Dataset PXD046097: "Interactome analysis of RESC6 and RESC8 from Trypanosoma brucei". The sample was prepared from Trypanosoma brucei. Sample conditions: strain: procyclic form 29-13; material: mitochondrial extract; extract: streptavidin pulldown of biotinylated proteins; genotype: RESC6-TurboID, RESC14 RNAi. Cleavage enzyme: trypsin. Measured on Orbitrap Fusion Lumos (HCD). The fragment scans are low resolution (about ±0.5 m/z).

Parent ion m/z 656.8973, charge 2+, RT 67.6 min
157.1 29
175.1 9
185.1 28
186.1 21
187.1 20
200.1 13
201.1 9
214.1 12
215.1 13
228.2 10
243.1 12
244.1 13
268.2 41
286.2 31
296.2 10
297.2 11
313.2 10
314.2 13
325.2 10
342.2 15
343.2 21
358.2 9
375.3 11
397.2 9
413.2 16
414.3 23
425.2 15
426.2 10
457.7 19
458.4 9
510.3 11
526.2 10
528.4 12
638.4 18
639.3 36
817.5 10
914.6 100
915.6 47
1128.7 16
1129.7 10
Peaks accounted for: 175.1 y1 +R, 375.3 y3 +TV, 817.5 y7, 914.6 y8 +P, 1128.7 y10 +TL, 185.1 b2 +AI, 286.2 b3 +T, 358.2 y3-NH3, 268.2 b3-H2O, 157.1 a2 or y1-H2O, 915.6 y8 M+1, 1129.7 y10 M+1
Plausible peptides:
- AITLPTLLDTVR 0.99
Modified residues: none; Elemental formula: C59H105N15O18; Precursor error: +2.9 ppm; Share of listed intensity explained: 46%; Taxon: Trypanosoma brucei